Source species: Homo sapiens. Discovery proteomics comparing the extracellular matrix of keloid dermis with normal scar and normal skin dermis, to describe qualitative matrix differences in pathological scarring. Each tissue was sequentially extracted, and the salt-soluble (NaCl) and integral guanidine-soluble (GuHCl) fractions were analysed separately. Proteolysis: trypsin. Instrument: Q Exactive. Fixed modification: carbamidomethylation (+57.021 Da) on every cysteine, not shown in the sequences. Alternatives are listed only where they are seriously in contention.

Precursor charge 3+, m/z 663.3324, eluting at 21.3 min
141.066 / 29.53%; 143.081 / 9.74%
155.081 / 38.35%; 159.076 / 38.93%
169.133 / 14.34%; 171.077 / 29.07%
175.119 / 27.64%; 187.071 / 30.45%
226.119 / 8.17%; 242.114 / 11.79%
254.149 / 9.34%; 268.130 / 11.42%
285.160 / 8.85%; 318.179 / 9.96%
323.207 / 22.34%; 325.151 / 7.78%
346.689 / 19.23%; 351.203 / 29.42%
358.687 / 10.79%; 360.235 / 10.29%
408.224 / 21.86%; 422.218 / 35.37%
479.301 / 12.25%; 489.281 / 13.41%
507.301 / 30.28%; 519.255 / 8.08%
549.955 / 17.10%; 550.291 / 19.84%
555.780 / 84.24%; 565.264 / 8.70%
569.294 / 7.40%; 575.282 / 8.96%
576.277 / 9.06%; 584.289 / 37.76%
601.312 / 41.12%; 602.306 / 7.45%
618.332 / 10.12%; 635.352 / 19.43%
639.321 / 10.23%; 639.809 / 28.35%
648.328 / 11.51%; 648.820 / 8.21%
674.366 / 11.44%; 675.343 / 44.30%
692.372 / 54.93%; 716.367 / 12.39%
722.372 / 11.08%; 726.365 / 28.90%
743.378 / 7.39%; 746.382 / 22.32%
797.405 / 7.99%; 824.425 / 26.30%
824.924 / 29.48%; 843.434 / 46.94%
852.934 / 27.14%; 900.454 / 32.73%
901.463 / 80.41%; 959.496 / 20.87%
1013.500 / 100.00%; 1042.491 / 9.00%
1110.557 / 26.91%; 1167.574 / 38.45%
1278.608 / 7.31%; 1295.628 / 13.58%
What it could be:
#1 GEPGPVGVQGPP(+15.99)GPAGEEGKR 0.90
PTMs: oxidation on P12 | Chemical formula: C84H134N26O30 | Precursor error: -0.3 ppm | Bond coverage: 15 of 20 | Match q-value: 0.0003 | Protein match: Collagen alpha-1(I) chain (COL1A1, P02452) | Organism: Homo sapiens | Residues whose order the peaks leave open: G1-E2, P5-V6, G7-V8, G16-E17, G19-K20
Assigned peaks: 175.12: y1, 360.24: y3, 489.28: y4, 675.34: y6, 746.38: y7, 843.43: y8, 422.22: y8^2+, 900.45: y9, 1013.50: y10, 1110.56: y11, 555.78: y11^2+, 1167.57: y12, 584.29: y12^2+, 1295.63: y13, 648.33: y13^2+, 726.37: y15^2+, 824.43: y17^2+, 852.93: y18^2+, 901.46: y19^2+, 601.31: y19^3+, 187.07: b2, 575.28: y12-18^2+, 1278.61: y13-17, 639.32: y13-18^2+, 639.81: y13-17^2+, 519.26: b6-18, 576.28: b7-18, 159.08: a2, 143.08: int P(+15.99)G-28, 155.08: int PG, 171.08: int P(+15.99)G, 226.12: int GPA, 254.15: int GPV, 268.13: int GPP(+15.99), 325.15: int GPP(+15.99)G, 351.20: int PGPV, 408.22: int PGPVG, 824.92: y17^2+ isotope